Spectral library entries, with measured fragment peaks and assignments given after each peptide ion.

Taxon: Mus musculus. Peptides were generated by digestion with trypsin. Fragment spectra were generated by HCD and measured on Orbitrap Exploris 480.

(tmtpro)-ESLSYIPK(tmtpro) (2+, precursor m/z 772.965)
110.072	5	?
136.076	6	imm Y
175.120	5	?
230.171	18	?
232.178	5	?
233.181	9	?
305.215	17	whole tag
338.184	4	?
387.238	5	?
388.289	9	?
406.263	6	a1
433.210	3	?
433.274	3	?
434.259	22	b1
451.322	23	y1
507.276	7	?
521.292	15	b2
547.373	5	?
548.376	100	y2
606.381	6	a3
608.325	5	?
614.387	6	?
634.376	16	b3
661.460	10	y3
703.398	12	b4-H2O
721.410	34	b4
727.471	3	?
818.462	6	?
838.468	5	?
856.478	17	a5
866.464	28	b5-H2O
884.474	44	b5
931.547	4	?
969.564	8	a6
997.558	24	b6
1383.789	4	?
1384.790	6	?
1387.800	4	?
1389.811	4	?
1390.803	4	?
Estimated confidence: 0.99

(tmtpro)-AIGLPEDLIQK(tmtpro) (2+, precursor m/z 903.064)
110.072	20	?
175.120	11	?
230.171	32	?
233.181	8	?
305.215	35	whole tag
342.131	18	internal-PED
348.258	26	a1
376.253	85	b1
376.289	8	?
388.289	11	?
404.284	12	?
451.322	50	y1
455.215	13	internal-LPED
461.342	11	a2
489.338	43	b2
540.305	11	?
545.356	5	?
546.360	100	b3
562.354	13	y2-NH3
568.300	14	internal-PEDLI
573.841	12	y7++
579.381	40	y2
631.449	40	a4
659.444	82	b4
692.466	19	y3
696.360	12	internal-PEDLIQ
714.369	6	?
805.551	28	y4
917.510	6	?
920.578	8	y5
986.589	8	?
991.558	8	?
992.556	8	?
1000.568	16	b7
1049.621	12	y6
1113.653	7	b8
1146.674	67	y7
1316.781	10	y9
1649.994	8	?
1650.994	9	?
Estimated confidence: 0.99

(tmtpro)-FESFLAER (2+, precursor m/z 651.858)
110.072	27	?
112.088	14	imm R-NH3
115.087	7	?
116.071	13	?
120.082	37	imm F
136.076	20	?
158.093	19	y1-NH3
175.120	100	y1
230.171	8	?
269.125	9	?
287.136	9	y2-NH3
304.162	8	y2
305.215	11	whole tag
346.141	11	internal-ESF-H2O
348.193	7	internal-SFL
358.173	11	y3-NH3
364.151	8	internal-ESF
375.200	9	y3
452.284	10	b1
488.285	10	y4
581.329	13	b2
635.355	8	y5
668.361	28	b3
722.387	45	y6
787.435	14	a4
797.420	8	b4-H2O
815.430	40	b4
851.429	8	y7
928.515	14	b5
999.552	7	b6
1124.546	25	?
1127.556	8	?
1129.561	8	?
1130.567	15	?
1140.573	22	?
1141.571	71	?
1142.570	80	?
1145.582	30	?
1146.585	38	?
1147.589	54	?
Estimated confidence: 0.99

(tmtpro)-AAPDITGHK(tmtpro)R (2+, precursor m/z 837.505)
175.120	24	y1
230.171	17	?
233.181	8	?
305.215	20	whole tag
348.257	16	a1
376.252	70	b1
419.295	10	a2
447.290	50	b2
508.323	15	y6++
607.424	10	y2
614.363	6	y8++
659.372	30	b4
744.487	7	y3
784.479	8	y4-NH3
801.506	13	y4
828.498	8	prec-H2O++
828.992	22	prec-NH3++
902.555	15	y5
998.612	11	y6-NH3
1015.638	100	y6
1067.586	8	b8
1113.640	8	y7-NH3
1130.665	8	y7
1167.686	6	?
1210.693	12	y8-NH3
1227.719	69	y8
1298.756	34	y9
1369.794	11	?
1441.829	7	?
1444.836	15	?
1494.848	11	?
1495.843	19	?
1498.849	13	?
1501.858	15	?
1511.873	48	?
1512.866	76	?
1513.865	90	?
1515.874	69	?
1518.882	64	?
1543.864	8	?
Estimated confidence: 0.99

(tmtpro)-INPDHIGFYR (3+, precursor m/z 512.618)
110.072	100	imm H
112.088	3	imm R-NH3
120.081	9	imm F
136.076	23	imm Y
158.093	10	y1-NH3
175.120	21	y1
177.103	4	?
195.077	5	?
195.656	4	?
206.093	6	?
213.088	7	internal-PD
223.156	13	internal-HI-CO
236.067	4	?
251.151	7	internal-HI
253.094	4	internal-DH
304.141	4	?
305.215	12	whole tag
321.157	15	y2-NH3
332.136	4	?
338.183	5	y2
350.147	8	internal-PDH
390.304	11	a1
396.713	4	y6++
418.243	5	?
418.300	29	b1
427.248	5	?
441.246	9	b5++
451.322	5	?
504.349	5	a2
507.236	3	?
525.248	6	y4-NH3
532.344	54	b2
542.274	66	y4
655.359	39	y5
744.425	39	b4
775.391	4	y6-NH3
792.419	29	y6
907.447	4	y7
1004.498	7	y8
1118.542	4	y9
Estimated confidence: 0.99

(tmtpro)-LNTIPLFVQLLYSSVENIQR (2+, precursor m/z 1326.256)
175.120	17	y1
211.145	8	internal-IP
230.171	11	?
233.181	9	?
305.215	21	whole tag
358.214	10	internal-PLF
390.304	18	a1
418.300	41	b1
451.322	11	?
530.307	21	y4
532.344	40	b2
585.342	9	internal-PLFVQ
589.367	18	?
605.397	22	a3
615.382	26	b3-H2O
632.389	12	?
633.393	100	b3
661.460	31	?
674.456	6	?
698.427	10	internal-PLFVQL
702.451	8	?
707.357	8	?
718.483	36	a4
728.467	20	b4-H2O
745.475	7	?
746.478	62	b4
842.357	11	?
845.451	9	y7
871.598	9	?
932.484	13	y8
956.616	8	b6
1095.548	16	y9
1208.632	13	y10
1321.717	10	y11
1449.776	13	y12
1548.844	13	y13
1695.913	11	y14
1906.051	82	y16
2019.133	6	y17
2490.378	6	?
Estimated confidence: 0.90